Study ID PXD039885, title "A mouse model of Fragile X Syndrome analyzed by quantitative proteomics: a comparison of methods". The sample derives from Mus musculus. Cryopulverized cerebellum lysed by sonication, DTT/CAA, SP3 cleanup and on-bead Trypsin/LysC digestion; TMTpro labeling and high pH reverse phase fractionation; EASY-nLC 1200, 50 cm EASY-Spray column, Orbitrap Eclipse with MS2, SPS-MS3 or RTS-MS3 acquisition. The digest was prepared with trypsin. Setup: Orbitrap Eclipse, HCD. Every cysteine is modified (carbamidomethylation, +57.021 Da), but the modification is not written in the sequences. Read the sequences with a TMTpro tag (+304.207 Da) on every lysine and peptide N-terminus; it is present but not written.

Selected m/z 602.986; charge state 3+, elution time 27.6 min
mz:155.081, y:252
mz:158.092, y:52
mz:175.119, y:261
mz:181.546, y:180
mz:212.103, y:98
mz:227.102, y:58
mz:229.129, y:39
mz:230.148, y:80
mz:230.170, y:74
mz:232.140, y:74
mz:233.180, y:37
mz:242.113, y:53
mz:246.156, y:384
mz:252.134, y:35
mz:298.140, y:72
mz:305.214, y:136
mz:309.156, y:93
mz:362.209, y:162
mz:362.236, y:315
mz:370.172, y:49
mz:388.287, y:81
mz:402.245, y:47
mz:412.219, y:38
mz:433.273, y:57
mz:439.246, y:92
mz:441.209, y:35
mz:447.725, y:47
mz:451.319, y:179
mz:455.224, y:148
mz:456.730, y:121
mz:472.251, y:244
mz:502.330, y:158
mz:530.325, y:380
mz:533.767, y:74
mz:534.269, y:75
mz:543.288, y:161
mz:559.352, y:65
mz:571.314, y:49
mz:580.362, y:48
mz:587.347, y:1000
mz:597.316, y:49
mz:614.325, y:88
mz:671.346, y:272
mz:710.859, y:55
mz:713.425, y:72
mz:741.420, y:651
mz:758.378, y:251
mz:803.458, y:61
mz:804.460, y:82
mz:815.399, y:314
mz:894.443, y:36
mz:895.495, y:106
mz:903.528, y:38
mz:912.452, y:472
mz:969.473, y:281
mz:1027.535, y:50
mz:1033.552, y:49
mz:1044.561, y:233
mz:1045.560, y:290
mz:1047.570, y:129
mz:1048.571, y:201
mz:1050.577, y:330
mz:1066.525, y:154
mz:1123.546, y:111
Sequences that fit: {"GPAGPGPGPGSGAAPEAR": "99%"}
Modified residues: only the fixed ones; Elemental formula: C71[13C]7H124N22[15N]2O25; Theoretical neutral mass: 1805.9345 Da; Bond coverage: 15 of 17; Species: Mus musculus; Order taken from the database: P2-A3, P15-E16
Peak labels: 155.081 = internal GP | 158.092 = y1-NH3 | 175.119 = y1 | 212.103 = internal GPG | 227.102 = internal PE | 229.129 = y2-NH3 | 242.113 = internal PGS | 246.156 = y2 | 252.134 = internal PGP | 298.140 = internal APE | 305.214 = whole tag | 309.156 = internal GPGP | 362.236 = b1 | 370.172 = internal PGSGA | 441.209 = internal PGSGAA | 447.725 = y10-H2O^2 | 455.224 = y4-NH3 | 456.730 = y10^2 | 472.251 = y4 | 502.330 = a3 | 530.325 = b3 | 533.767 = y12^2 | 534.269 = y12^2 iso1 | 543.288 = y5 | 559.352 = a4 | 587.347 = b4 | 614.325 = y6 | 671.346 = y7 | 713.425 = a6 | 741.420 = b6 | 758.378 = y8 | 815.399 = y9 | 894.443 = y10-H2O | 895.495 = b8 | 912.452 = y10 | 969.473 = y11 | 1066.525 = y12 | 1123.546 = y13